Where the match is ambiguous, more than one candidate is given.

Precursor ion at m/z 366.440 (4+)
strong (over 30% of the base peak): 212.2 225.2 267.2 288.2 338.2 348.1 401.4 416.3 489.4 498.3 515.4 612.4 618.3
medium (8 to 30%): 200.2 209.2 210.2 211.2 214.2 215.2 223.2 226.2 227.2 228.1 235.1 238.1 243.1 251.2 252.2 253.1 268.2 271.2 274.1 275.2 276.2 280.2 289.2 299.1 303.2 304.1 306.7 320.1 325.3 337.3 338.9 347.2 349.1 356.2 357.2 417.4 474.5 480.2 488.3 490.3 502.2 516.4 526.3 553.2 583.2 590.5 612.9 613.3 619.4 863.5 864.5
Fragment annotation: 288.2 = y2, 401.4 = y3, 515.4 = y4, 516.4 = y4+i, 612.4 = y5, 863.5 = y7
Peptide: MMSHLNHPNIIR
How sure: 0.98
Mods: none; Matched intensity: 21%; Bonds covered: 5 of 11; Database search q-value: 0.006; Species: Homo sapiens; Observed mass: 1461.731 Da; Residues the ladder does not order: M1-L5, N6-H7, I11-R12

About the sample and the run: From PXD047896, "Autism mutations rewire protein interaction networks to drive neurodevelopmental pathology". The origin of the sample is Homo sapiens. Sample conditions: method: Orbitrap Fusion Lumos, label-free. The proteins had been digested by trypsin. Fragmentation mode: HCD. Fragment m/z values are accurate only to about 0.5.